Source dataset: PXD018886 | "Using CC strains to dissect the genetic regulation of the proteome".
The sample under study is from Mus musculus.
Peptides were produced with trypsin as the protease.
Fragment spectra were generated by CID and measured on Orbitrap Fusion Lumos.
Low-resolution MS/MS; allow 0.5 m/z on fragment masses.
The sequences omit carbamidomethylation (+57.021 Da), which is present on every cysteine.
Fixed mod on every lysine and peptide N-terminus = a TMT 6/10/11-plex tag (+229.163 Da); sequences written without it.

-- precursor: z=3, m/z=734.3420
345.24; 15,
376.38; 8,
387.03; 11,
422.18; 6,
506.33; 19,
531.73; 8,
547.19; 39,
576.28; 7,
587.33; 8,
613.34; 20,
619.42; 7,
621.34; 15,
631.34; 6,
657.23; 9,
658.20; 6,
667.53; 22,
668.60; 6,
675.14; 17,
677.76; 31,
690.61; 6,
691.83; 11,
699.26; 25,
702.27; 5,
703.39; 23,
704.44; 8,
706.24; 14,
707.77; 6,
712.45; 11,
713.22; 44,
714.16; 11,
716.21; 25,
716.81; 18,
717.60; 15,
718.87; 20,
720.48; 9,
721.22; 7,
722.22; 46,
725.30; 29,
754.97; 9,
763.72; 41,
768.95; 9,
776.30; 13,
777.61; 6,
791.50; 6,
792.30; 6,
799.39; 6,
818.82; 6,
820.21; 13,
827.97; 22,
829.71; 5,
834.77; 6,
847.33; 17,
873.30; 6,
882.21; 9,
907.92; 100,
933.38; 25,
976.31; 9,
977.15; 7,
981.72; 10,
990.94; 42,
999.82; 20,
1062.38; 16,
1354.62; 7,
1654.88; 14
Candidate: YIPCGIEYEATQCPSPS
Conf.: very strong, 99%
PTMs: only the fixed ones; Share of listed intensity explained: 55%; Bonds covered: 11 of 16; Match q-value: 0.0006; Protein: UDP-glucuronosyltransferase (Ugt1a5, B2RT14); Protein positions: 170-186; Measured neutral mass: 2200.004 Da; Peptide ends: one end was not made by the enzyme; Residues the ladder does not order: Y1-I2, P3-G5, P14-S15, P16-S17
What each peak is: y4 387.03, y5 547.19, y6 675.14, y7 776.30, y8 847.33, y9 976.31, b2 506.33, b5 820.21, b6 933.38, b7 1062.38, b7²⁺ 531.73, b8²⁺ 613.34, b9 1354.62, b9²⁺ 677.76, b10²⁺ 713.22, b11²⁺ 763.72, b12 1654.88, b12²⁺ 827.97, b13²⁺ 907.92, b15²⁺ 999.82, y6-H2O 657.23, b11-H2O²⁺ 754.97, b12-H2O²⁺ 818.82, b15-H2O²⁺ 990.94, a5 792.30, y9 isotope 977.15